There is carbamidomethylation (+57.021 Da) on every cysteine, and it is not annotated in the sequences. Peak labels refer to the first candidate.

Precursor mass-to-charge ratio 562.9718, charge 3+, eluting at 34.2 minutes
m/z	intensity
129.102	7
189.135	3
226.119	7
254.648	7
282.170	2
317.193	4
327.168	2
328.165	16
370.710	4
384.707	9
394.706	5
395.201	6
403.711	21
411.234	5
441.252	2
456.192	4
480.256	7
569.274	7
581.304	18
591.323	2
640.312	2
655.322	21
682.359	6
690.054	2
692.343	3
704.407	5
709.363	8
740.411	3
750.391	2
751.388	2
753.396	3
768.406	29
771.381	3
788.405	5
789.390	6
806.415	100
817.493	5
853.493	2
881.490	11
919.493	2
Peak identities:
m/z 189.135: y_1
m/z 317.193: y_3
m/z 480.256: y_4
m/z 581.304: y_5
m/z 709.363: y_6
m/z 806.415: y_7
m/z 403.711: y_7++
m/z 919.493: y_8
m/z 411.234: b_5
m/z 254.648: b_6++
m/z 655.322: b_7
m/z 328.165: b_7++
m/z 768.406: b_8
m/z 384.707: b_8++
m/z 881.490: b_9
m/z 441.252: b_9++
m/z 788.405: y_7-H2O
m/z 789.390: y_7-NH3
m/z 394.706: y_7-H2O++
m/z 395.201: y_7-NH3++
m/z 591.323: b_7-CH4SO
m/z 704.407: b_8-CH4SO
m/z 750.391: b_8-H2O
m/z 751.388: b_8-NH3
m/z 817.493: b_9-CH4SO
m/z 740.411: a_8
m/z 853.493: a_9
m/z 226.119: internal PQ
m/z 327.168: internal PQT
m/z 456.192: internal PGGPM[Oxidation]
m/z 569.274: internal PGGPM[Oxidation]L
Matches:
#1 KAPGGPM[Oxidation]LLPQTYGAR[Methyl], 0.99
Precursor mass error: +0.7 ppm
Backbone bonds with an ion: 10 of 15
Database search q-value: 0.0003
Protein's organism: Homo sapiens
Residues whose order the peaks leave open: K1-G5, G14-A15

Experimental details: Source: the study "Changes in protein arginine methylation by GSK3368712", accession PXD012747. Organism: Homo sapiens. The protein sample was treated with trypsin for digestion. Which fragmentation method? HCD.